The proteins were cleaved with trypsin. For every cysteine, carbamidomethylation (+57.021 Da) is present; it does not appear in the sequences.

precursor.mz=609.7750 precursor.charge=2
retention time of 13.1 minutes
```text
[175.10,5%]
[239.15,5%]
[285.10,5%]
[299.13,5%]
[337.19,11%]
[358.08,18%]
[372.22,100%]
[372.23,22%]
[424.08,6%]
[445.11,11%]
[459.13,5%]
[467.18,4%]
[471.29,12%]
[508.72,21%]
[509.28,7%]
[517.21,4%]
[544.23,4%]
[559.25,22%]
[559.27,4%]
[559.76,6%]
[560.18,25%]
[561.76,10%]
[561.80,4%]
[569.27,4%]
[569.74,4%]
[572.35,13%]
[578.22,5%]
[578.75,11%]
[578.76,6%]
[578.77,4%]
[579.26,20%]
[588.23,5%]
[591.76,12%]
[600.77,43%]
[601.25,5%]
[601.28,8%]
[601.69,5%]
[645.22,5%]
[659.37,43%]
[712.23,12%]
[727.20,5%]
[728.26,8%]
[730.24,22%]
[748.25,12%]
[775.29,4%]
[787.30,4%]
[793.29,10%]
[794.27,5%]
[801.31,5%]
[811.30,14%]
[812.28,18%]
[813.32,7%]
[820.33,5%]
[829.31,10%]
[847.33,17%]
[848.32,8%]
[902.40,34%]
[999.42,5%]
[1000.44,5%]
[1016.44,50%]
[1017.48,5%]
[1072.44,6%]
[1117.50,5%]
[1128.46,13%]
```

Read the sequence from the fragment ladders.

Converting the precursor at m/z 609.7750 (2+) to neutral mass gives 1217.535 Da.

y fragments, read from the C-terminus, starting with one water and one proton (19.018):
y? 372.22: +353.20 = an open gap
y? 471.29: +99.07 = V
y? 572.35: +101.06 = T
y? 659.37: +87.02 = S
y? 902.40: +243.03 = Y(+79.97)
y? 1016.44: +114.04 = N
y? 1117.50: +101.06 = T
Difference between MH+ and the last y ion: 101.04 = T

b series from the N-terminal end, starting value H+ (1.007):
b? 560.18: +559.17 = an open gap
b? 748.25: +188.07 = maybe G + M, or S + T; order not shown
b? 847.33: +99.08 = V
b? 1072.44: +225.11 = maybe P + Q; order not shown
Spacing between the final b ion and MH+ minus water: 128.09 = K

Together the steps give TTNY[+79.9663]STV[gap 225.11]K, with each open stretch written as its mass.

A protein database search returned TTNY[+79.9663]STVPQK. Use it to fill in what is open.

PQ weighs 225.111, for the gap of 225.11.
The whole peptide comes to 1217.533 Da, against 1217.535 measured.

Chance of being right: 99%
Peak annotations:
  372.22 y3+ +PQK
  471.29 y4+ +V
  572.35 y5+ +T
  659.37 y6+ +S
  902.40 y7+ +Y[+79.9663]
  1016.44 y8+ +N
  508.72 y8++
  1117.50 y9+ +T
  559.25 y9++
  560.18 b4+
  748.25 b6+ +ST
  847.33 b7+ +V
  1072.44 b9+ +PQ
  999.42 y8-NH3+
  730.24 b6-H2O+
  829.31 b7-H2O+
  600.77 precursor-H2O++
  601.25 precursor-NH3++
  358.08 internal-NY[+79.9663]
  445.11 internal-NY[+79.9663]S